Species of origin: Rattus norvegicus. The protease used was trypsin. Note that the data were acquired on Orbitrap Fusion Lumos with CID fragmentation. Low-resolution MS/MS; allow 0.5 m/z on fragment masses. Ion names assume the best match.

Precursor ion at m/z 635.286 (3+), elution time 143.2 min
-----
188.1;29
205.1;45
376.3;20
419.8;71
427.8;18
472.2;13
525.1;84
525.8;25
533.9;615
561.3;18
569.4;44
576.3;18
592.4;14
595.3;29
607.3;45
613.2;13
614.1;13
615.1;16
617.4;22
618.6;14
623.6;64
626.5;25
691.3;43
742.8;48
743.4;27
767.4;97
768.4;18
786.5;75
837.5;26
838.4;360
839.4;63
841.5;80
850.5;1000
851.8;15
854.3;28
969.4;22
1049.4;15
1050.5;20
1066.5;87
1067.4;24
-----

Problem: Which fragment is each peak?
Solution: 205.1 [y1 +W] | 576.3 [y4 +RSQ] | 691.3 [y5 +D] | 854.3 [y6 +Y] | 969.4 [y7 +D] | 1066.5 [y8 +P] | 533.9 [y8^2] | 569.4 [y9^2 +A] | 595.3 [b3 +(tmt)-YAM] | 767.4 [b5 +GD] | 838.4 [b6 +A] | 1050.5 [b8 +PD] | 525.8 [b8^2] | 607.3 [b9^2 +Y] | 742.8 [b11^2 +DR] | 786.5 [b12^2 +S] | 850.5 [b13^2 +Q] | 841.5 [b13-H2O^2] | 768.4 [b5 13C] | 839.4 [b6 13C] | 1067.4 [y8 13C]

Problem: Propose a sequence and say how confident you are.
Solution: (tmt)-YAMGDAPDYDRSQW (confidence 0.99)

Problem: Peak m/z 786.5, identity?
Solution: At m/z 786.5 the ion is b12^2, which denotes the first 12 residues (YAMGDAPDYDRS), charge 2+.

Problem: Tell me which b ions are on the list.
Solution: b3, b5, b6, b8, b9, b11, b12 and b13.

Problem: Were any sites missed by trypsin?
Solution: 1 found, after R11.